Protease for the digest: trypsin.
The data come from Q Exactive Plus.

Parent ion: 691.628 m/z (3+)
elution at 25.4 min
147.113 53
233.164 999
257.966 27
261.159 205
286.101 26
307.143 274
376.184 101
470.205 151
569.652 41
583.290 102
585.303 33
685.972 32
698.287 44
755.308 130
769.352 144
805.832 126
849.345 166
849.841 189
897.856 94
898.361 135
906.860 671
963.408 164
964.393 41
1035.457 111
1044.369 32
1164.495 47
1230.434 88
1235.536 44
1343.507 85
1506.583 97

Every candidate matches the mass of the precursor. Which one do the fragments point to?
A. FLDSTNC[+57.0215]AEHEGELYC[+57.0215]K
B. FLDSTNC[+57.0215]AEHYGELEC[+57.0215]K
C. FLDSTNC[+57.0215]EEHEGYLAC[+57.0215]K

Option A. Totals of matched b and y ions: 16 for A, 13 for B and 11 for C.

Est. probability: 0.99
Interpreted peaks: y1 = 147.113; a2 = 233.164; b2 = 261.159; y2 = 307.143; b3 = 376.184; y3 = 470.205; y4 = 583.290; y11^2 = 698.287; y12^2 = 755.308; y6 = 769.352; y13^2 = 805.832; y14^2 = 849.345; y14^2 iso1 = 849.841; y15-H2O^2 = 897.856; y15-H2O^2 iso1 = 898.361; y15^2 = 906.860; y16^2 = 963.408; y8 = 1035.457; y9 = 1164.495; y10 = 1235.536